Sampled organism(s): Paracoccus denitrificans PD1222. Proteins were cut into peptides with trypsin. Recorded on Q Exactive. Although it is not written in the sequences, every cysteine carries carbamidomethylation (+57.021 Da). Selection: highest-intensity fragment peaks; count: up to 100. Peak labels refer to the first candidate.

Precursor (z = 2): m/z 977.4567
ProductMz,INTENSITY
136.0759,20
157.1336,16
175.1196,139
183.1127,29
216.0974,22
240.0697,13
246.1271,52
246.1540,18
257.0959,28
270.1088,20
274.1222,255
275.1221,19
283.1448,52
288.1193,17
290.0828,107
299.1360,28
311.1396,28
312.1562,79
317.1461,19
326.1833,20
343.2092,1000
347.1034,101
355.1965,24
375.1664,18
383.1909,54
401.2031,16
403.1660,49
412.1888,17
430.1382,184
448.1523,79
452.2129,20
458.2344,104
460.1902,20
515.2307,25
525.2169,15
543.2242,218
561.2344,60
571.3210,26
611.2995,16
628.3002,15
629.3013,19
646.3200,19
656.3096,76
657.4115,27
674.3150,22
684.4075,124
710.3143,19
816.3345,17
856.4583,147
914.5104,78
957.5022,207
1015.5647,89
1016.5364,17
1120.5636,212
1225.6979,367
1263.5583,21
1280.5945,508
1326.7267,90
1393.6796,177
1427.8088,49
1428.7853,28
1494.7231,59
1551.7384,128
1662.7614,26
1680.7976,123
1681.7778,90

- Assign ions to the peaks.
  343.2092 -> y3 | 1280.5945 -> y11 | 274.1222 -> b2 | 543.2242 -> b5-H2O | 1120.5636 -> y10 | 957.5022 -> y9 | 1393.6796 -> y12 | 856.4583 -> y8 | 175.1196 -> y1 | 1551.7384 -> y14 | 684.4075 -> y6 | 1680.7976 -> y15 | 290.0828 -> internal CE | 458.2344 -> y4 | 347.1034 -> internal CEG | 448.1523 -> internal CEGT | 656.3096 -> b6-H2O | 561.2344 -> b5 | 1494.7231 -> y13 | 246.1271 -> a2 | 403.1660 -> b3 | 571.3210 -> y5 | 1662.7614 -> y15-H2O | 674.3150 -> b6 | 1263.5583 -> y11-NH3 | 460.1902 -> b4 | 270.1088 -> internal EGT-H2O | 326.1833 -> y3-NH3 | 136.0759 -> Imm-Y | 646.3200 -> a6 | 246.1540 -> y2 | 375.1664 -> a3 | 288.1193 -> internal EGT | 816.3345 -> b7-H2O | 401.2031 -> internal EGTI

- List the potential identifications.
  ICEGTICYTGDLLDPAR
Est. probability: 99%

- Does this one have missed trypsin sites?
  Zero.

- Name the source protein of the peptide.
  Pyruvate carboxylase (Pden_4144, A1B9L4), residues 667 to 683.

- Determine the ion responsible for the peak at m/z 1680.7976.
  m/z 1680.7976 is assigned as y15, that is, the last 15 residues (EGTICYTGDLLDPAR), charge 1+.

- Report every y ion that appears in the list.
  y1, y2, y3, y4, y5, y6, y8, y9, y10, y11, y12, y13, y14 and y15.